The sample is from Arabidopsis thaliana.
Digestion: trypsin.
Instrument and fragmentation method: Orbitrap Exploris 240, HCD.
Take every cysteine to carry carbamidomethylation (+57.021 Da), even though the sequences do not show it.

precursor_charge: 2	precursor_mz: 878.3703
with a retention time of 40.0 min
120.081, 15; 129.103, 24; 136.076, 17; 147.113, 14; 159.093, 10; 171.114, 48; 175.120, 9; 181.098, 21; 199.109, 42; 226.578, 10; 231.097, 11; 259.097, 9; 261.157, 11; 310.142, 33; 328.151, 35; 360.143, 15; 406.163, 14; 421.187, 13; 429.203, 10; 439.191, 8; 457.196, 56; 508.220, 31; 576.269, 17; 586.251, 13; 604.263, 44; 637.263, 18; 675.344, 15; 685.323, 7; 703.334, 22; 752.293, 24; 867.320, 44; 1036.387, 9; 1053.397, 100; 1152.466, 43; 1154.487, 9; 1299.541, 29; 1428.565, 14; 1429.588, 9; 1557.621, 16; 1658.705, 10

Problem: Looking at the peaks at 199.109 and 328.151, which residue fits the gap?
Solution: The spacing of 129.042 matches glutamate (E), whose residue mass is 129.043.

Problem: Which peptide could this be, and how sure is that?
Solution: PTEEFVWDDESCNK
Conf.: confident, 99%

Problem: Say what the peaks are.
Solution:
  1053.397 y8+
  457.196 b4+
  171.114 a2+
  604.263 b5+
  867.320 y7+
  1152.466 y9+
  199.109 b2+
  328.151 b3+
  310.142 b3-H2O+
  508.220 y4+
  1299.541 y10+
  129.103 y1-H2O+
  752.293 y6+
  703.334 b6+
  181.098 b2-H2O+
  637.263 y5+
  576.269 a5+
  1557.621 y12+
  120.081 Imm-F
  360.143 internal TEE
  147.113 y1+
  406.163 internal EEF
  586.251 b5-H2O+
  421.187 y3+
  261.157 y2+
  231.097 internal TE
  159.093 Imm-W
  685.323 b6-H2O+

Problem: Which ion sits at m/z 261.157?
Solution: You are looking at y2+ at m/z 261.157, which corresponds to the last 2 residues (NK), charge 1+.